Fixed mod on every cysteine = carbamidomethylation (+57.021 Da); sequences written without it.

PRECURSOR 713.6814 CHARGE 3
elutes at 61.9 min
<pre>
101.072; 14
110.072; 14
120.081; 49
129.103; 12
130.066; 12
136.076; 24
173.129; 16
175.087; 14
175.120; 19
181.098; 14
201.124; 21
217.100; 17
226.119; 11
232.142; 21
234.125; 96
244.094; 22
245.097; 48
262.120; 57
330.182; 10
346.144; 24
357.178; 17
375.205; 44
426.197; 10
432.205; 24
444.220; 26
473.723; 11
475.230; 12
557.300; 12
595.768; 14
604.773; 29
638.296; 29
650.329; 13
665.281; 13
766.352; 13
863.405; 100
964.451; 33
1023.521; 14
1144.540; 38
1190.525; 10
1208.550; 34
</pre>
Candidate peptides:
  NFISLDQLPM[+15.9949]TPQYNEGR (confidence 99%)
Chemical formula: C93H143N25O31S | Monoisotopic mass: 2138.0103 Da | Explained intensity: 83% | Backbone bonds with an ion: 11 of 17 | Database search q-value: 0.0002 | Neutral mass: 2138.022 Da | Residues the ladder does not order: N1-F2, S4-L8, P9-M10
What each peak is: immonium Q (101.072) | immonium F (120.081) | immonium Y (136.076) | int. IS-28 (173.129) | y1 (175.120) | y3^2+ (181.098) | int. IS (201.124) | int. PQ (226.119) | y2 (232.142) | a2 (234.125) | int. DQ (244.094) | b2-17 (245.097) | b2 (262.120) | int. PM[+15.9949]T (346.144) | int. LDQ (357.178) | b3 (375.205) | y7^2+ (432.205) | y8-18^2+ (473.723) | y4 (475.230) | y10-18^2+ (595.768) | y10^2+ (604.773) | y5 (638.296) | y6 (766.352) | y7 (863.405) | y8 (964.451) | y10-64 (1144.540) | y10-18 (1190.525) | y10 (1208.550)

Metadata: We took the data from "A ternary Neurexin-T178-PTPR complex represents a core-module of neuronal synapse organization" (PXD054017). Species listed for the study: Mus musculus and Rattus norvegicus. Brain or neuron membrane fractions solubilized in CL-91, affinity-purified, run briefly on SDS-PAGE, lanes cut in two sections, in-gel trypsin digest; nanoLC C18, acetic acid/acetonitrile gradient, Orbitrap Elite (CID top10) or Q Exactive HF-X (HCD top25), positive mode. Digestion of the proteins employed trypsin. Peptides were fragmented with HCD.